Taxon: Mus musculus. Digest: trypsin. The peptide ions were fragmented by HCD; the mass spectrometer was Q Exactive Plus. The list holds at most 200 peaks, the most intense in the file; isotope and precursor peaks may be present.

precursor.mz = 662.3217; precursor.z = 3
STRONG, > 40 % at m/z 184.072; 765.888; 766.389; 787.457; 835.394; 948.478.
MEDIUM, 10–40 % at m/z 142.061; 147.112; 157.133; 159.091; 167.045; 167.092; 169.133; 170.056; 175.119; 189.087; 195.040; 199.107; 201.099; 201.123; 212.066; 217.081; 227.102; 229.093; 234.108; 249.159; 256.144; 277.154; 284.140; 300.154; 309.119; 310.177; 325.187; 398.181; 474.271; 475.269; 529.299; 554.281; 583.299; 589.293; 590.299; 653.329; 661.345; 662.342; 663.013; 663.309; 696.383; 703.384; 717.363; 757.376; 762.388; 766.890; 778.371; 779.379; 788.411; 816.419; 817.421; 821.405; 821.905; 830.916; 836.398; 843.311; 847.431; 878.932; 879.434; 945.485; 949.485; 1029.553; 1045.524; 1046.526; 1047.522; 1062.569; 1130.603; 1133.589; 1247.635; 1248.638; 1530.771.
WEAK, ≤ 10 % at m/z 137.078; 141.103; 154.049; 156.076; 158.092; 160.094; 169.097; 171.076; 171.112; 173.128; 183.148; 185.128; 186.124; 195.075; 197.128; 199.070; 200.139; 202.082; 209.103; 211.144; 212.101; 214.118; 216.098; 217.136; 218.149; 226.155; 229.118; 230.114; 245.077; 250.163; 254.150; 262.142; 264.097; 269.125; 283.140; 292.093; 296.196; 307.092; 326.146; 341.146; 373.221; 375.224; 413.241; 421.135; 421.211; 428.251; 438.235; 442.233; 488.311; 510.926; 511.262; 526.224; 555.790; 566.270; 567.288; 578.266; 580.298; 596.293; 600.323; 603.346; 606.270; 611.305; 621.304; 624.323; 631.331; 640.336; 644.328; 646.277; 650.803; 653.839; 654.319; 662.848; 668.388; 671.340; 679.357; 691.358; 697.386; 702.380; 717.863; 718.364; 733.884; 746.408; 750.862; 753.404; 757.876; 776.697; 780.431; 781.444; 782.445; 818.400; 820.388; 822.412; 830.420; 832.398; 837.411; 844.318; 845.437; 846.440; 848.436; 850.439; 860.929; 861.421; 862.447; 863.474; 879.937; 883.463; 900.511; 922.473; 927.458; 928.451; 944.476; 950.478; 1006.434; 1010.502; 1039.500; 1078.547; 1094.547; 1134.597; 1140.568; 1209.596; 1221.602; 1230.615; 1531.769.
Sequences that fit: {"NNPEPWNK(+57.02)LGPNEQYK": "90%"}
Mods: carbamidomethylation on K8 | Precursor error: -0.3 ppm | Bonds covered: 13 of 15 | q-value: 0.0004 | Species: Mus musculus | Stretches of unproven order: P11-N12
Fragment assignments:
- y1, 147.112
- y2, 310.177
- y3, 438.235
- y4(2+), 284.140
- y6, 778.371
- y7, 835.394
- y8, 948.478
- y9, 1133.589
- y10, 1247.635
- y10(2+), 624.323
- y11(2+), 717.363
- y12, 1530.771
- y12(2+), 765.888
- y14(2+), 878.932
- b2, 229.093
- b3, 326.146
- y3-NH3, 421.211
- y10-NH3, 1230.615
- y12-NH3(2+), 757.376
- y13-H2O(2+), 821.405
- y13-NH3(2+), 821.905
- b2-NH3, 212.066
- b3-NH3, 309.119
- a2, 201.099
- int GPN, 269.125
- int NPE, 341.146
- int PWN, 398.181
- int PWNK(+57.02), 583.299
- int PWNK(+57.02)L, 696.383
- int PWNK(+57.02)LG, 753.404
- W immonium, 159.091
- W immonium iso1, 160.094
- int PWNK(+57.02)L iso1, 697.386
- y11(2+) iso1, 717.863
- y11(2+) iso2, 718.364
- y12-NH3(2+) iso1, 757.876
- y12(2+) iso1, 766.389
- y12(2+) iso2, 766.890
- y6 iso1, 779.379
- y13-NH3(2+) iso1, 822.412
- y7 iso1, 836.398
- y14(2+) iso1, 879.434
- y14(2+) iso2, 879.937
- y8 iso1, 949.485
- y9 iso1, 1134.597
- y10 iso1, 1248.638
- y12 iso1, 1531.769